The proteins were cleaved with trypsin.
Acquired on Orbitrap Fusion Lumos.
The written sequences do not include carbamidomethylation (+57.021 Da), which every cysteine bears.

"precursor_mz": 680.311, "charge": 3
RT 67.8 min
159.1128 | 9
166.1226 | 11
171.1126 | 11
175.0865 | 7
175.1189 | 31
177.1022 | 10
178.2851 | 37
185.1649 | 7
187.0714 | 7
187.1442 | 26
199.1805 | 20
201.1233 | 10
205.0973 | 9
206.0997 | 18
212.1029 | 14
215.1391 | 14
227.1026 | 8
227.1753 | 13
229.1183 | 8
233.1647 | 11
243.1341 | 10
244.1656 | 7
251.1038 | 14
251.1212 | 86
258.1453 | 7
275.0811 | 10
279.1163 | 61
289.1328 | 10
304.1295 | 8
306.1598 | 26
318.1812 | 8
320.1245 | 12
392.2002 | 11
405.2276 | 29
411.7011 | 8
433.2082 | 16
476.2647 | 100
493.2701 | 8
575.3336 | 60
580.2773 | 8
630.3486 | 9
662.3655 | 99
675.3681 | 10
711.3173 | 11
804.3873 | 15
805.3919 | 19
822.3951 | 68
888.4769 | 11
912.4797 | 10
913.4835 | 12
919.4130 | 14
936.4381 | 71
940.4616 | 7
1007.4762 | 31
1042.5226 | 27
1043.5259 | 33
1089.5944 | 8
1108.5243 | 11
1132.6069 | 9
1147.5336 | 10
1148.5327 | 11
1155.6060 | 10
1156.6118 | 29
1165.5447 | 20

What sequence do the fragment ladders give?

The precursor m/z of 680.311 at charge 3+ translates to a neutral mass of 2037.911 Da.

From a start of water plus a proton (19.018), the y ions read from the C-terminal end:
y1 175.1189: +156.1011 = R
y2 306.1598: +131.0409 = M
y3 405.2276: +99.0678 = V
y4 476.2647: +71.0371 = A
y5 575.3336: +99.0689 = V
y6 662.3655: +87.0319 = S
y7 822.3951: +160.0296 = C(+57.02)
y8 936.4381: +114.0430 = N
y9 1007.4762: +71.0381 = A
y10 1108.5243: +101.0481 = T
y11 1165.5447: +57.0204 = G
Step from the last y ion to MH+: 873.37 = residues not identified by this step

b series, N-terminal residue first, counted from a proton (1.007):
b2 279.1163: +278.1090 = a gap (could be D + Y, or F + M, in either order)
b3 392.2002: +113.0839 = L/I
b 711.3173: +319.1171 = residues not identified by this step

Joining the ladders at b 711.3173 and y 1165.5447: 163.06 = Y

Combined: [278.1090 Da]L[319.1171 Da]YGTANCSVAVMR. These steps give only the mass of each gap. I and L are not distinguished.

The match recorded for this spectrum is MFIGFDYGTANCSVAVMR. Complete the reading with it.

MF weighs 278.109, for the gap of 278.1090.
GFD weighs 319.117, for the gap of 319.1171.
Calculated mass 2037.911 Da; observed 2037.911 Da.

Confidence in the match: 0.99
Annotation: int(IG) 171.1126 | y1 175.1189 | int(GF-CO) 177.1022 | int(GF) 205.0973 | a2 251.1212 | int(SVA) 258.1453 | int(NC) 275.0811 | b2 279.1163 | y2-NH3 289.1328 | y2 306.1598 | int(FIG) 318.1812 | int(GFD) 320.1245 | b3 392.2002 | y3 405.2276 | y7^2 411.7011 | int(IGFD) 433.2082 | y4 476.2647 | y5 575.3336 | y6 662.3655 | b6 711.3173 | y7-H2O 804.3873 | y7 822.3951 | y8-NH3 919.4130 | y8 936.4381 | y9 1007.4762 | y10 1108.5243 | y11-H2O 1147.5336 | y11-H2O 13C 1148.5327 | y11 1165.5447